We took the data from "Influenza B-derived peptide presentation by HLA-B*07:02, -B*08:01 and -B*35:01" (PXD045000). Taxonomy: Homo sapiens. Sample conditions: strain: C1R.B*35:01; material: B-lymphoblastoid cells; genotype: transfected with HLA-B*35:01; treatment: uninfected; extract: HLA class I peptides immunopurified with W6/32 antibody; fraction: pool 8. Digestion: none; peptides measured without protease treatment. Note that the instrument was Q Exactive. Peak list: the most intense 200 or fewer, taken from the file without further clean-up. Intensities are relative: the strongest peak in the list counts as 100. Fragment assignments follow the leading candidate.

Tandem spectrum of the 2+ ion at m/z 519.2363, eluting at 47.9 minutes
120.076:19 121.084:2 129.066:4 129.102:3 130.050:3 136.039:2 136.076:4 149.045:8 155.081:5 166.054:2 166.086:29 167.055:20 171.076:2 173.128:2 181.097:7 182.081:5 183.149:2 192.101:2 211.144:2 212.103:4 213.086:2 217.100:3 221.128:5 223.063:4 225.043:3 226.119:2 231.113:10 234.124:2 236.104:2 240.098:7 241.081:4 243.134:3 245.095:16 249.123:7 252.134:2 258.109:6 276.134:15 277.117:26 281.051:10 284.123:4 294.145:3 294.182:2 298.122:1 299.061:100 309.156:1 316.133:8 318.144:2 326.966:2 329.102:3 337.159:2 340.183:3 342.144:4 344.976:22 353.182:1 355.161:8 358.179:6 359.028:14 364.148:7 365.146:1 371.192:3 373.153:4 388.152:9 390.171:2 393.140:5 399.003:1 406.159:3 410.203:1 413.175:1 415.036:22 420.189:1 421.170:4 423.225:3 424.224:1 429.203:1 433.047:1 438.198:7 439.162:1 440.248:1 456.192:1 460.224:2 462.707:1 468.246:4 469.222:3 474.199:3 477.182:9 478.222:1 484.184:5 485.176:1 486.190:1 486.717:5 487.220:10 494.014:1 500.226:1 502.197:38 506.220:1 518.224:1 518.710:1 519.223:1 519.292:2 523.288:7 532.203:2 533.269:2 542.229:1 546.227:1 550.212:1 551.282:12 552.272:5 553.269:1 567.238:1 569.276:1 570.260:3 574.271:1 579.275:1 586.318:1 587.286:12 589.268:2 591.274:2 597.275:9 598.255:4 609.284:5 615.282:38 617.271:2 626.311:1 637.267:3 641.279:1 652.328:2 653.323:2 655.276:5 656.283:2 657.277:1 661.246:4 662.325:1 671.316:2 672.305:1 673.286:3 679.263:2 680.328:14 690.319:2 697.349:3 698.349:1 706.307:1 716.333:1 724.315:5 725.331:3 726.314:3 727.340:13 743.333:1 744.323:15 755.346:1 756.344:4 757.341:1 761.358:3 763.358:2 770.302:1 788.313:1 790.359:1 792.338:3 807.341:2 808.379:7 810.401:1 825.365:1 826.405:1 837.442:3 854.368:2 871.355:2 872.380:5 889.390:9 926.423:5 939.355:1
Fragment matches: y1 166.09 | b2-64 181.10 | a2 217.10 | internal PAG 226.12 | internal AGE-18 240.10 | b2 245.10 | b3-64 252.13 | internal AGE 258.11 | y2-18 276.13 | y2-17 277.12 | y2 294.15 | b3-18 298.12 | b4-64 309.16 | b3 316.13 | internal IEQ-18 353.18 | internal PAGE 355.16 | internal IEQ 371.19 | b4 373.15 | y3-17 406.16 | b5-64 438.20 | internal PAGEI 468.25 | a5 474.20 | b5-18 484.18 | b5 502.20 | b6-64 551.28 | a6 587.29 | b6-18 597.28 | b6 615.28 | b7-64 680.33 | a7 716.33 | b7-18 726.31 | b7 744.32 | b8-64 808.38 | b8-18 854.37 | b8 872.38
Best candidate: M[Oxidation]PAGEIEQF - high
Modifications: oxidation on M1; Formula: C45H68N10O16S; Calculated monoisotopic mass: 1036.4535 Da; Error: +4.3 ppm; Explained intensity: 37%; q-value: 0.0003; Source protein: Protein TASOR 2 (TASOR2, Q5VWN6); Neutral mass: 1036.458 Da; Order not shown by the fragments: M1-P2